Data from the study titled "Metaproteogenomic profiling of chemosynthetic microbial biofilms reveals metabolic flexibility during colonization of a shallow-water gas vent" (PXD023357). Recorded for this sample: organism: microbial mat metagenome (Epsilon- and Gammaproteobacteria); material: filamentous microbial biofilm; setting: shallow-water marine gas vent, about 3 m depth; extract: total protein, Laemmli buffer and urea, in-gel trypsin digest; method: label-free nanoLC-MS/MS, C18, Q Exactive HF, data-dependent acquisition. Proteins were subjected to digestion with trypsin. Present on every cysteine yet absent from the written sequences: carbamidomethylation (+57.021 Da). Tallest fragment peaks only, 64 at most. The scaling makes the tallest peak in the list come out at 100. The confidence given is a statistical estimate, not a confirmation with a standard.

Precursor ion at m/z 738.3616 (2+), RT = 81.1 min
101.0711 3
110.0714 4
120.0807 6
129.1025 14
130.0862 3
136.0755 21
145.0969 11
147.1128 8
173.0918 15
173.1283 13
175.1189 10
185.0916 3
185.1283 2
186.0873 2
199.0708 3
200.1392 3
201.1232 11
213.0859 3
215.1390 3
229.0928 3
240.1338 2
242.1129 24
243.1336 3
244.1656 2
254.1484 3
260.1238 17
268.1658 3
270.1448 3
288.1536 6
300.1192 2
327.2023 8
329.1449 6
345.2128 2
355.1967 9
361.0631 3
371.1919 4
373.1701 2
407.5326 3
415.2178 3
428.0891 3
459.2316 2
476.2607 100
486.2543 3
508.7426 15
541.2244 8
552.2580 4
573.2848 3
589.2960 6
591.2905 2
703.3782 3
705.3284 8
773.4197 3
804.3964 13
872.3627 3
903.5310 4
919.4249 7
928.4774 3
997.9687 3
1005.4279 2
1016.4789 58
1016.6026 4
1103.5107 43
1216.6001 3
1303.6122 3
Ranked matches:
- TASISPDVNDPGFR (0.99)
Modified residues: none
Chemical formula: C63H98N18O23
Precursor mass error: +2.3 ppm
Bond coverage: 10 of 13
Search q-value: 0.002
Observed mass: 1474.709 Da
Order not fixed by the main ion series: T1-A2, P11-F13
Labelled peaks: 120.0807 [immonium F]; 145.0969 [a2]; 173.0918 [b2]; 173.1283 [internal-SI-28]; 175.1189 [y1]; 185.0916 [internal-SP]; 201.1232 [internal-SI]; 213.0859 [internal-PD]; 242.1129 [b3-18]; 260.1238 [b3]; 270.1448 [internal-SIS-18]; 288.1536 [internal-SIS]; 300.1192 [internal-SPD]; 329.1449 [internal-DVN]; 355.1967 [b4-18]; 459.2316 [y4-17]; 476.2607 [y4]; 508.7426 [y9^2+]; 541.2244 [internal-PDVND]; 552.2580 [y10^2+]; 591.2905 [y5]; 705.3284 [y6]; 804.3964 [y7]; 919.4249 [y8]; 1016.4789 [y9]; 1103.5107 [y10]; 1216.6001 [y11]